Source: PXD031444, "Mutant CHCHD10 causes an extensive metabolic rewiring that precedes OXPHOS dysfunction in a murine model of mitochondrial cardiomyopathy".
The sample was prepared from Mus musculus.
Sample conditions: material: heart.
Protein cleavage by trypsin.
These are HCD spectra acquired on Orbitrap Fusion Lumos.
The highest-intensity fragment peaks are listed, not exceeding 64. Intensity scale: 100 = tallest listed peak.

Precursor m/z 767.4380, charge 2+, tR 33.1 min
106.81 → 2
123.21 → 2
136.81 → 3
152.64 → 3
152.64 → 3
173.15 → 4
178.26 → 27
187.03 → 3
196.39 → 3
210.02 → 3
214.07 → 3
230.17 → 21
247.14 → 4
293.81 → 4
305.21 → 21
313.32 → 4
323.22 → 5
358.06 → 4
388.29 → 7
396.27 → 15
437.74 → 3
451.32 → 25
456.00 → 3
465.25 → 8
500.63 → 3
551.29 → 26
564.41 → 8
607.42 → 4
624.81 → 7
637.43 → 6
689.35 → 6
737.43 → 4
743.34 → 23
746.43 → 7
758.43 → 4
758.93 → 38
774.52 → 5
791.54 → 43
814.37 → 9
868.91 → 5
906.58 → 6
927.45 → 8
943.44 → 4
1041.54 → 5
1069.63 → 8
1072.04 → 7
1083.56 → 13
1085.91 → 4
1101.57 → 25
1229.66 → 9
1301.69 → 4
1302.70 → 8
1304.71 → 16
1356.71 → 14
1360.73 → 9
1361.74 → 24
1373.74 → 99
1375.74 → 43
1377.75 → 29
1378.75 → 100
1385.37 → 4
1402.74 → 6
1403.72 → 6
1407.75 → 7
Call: [TMTpro]-C[Carbamidomethyl]YDALRK[TMTpro]
Probability: 99%
Modified residues: a TMTpro tag on the N-terminus, carbamidomethylation on C1 and a TMTpro tag on K7
Share of listed intensity explained: 27%
Backbone bonds with an ion: 6 of 6
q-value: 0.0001
Protein's organism: Mus musculus
Observed mass: 1532.861 Da
Residues whose order the peaks leave open: none
Ion assignments: {"451.32": "y1", "607.42": "y2", "791.54": "y4", "396.27": "y4++", "906.58": "y5", "1069.63": "y6", "465.25": "b1", "743.34": "b3", "814.37": "b4", "927.45": "b5", "1083.56": "b6", "774.52": "y4-NH3", "758.43": "precursor-H2O++", "758.93": "precursor-NH3++", "305.21": "whole tag"}